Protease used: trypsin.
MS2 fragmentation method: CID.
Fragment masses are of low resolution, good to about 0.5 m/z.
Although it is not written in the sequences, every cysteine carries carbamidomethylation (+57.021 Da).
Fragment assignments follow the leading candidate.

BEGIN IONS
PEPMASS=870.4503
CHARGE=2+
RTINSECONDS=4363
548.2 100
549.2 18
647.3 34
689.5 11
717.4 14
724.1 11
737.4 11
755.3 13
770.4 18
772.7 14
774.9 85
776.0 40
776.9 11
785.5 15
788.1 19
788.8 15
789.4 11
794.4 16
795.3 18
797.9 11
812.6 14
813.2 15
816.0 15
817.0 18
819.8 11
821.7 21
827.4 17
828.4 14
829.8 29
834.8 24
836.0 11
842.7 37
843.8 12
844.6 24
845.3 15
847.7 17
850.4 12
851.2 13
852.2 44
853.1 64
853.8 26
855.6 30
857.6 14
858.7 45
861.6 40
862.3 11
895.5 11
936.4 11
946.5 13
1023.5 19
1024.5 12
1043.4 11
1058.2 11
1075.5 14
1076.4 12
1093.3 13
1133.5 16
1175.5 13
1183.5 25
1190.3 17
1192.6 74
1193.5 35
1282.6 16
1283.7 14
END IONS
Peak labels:
y4 548.2
y5 +V 647.3
y6 +F 794.4
y7 +T 895.5
y9 +GA 1023.5
y10 +C 1183.5
y11 +V 1282.6
b6 717.4
b8 +GA 845.3
b9 +T 946.5
b11 +FV 1192.6
b8-H2O 827.4
b10-H2O 1075.5
b11-NH3 1175.5
p-H2O^2 861.6
y4 13C 549.2
y9 13C 1024.5
b11 13C 1193.5
y11 13C 1283.7
Plausible peptides:
- NPFVVCGATFVPIYR: almost certain
PTMs: only the fixed ones; Chemical formula: C82H122N20O20S; Mass error: -0.3 ppm; Matched intensity: 35%; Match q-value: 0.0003; Measured neutral mass: 1738.886 Da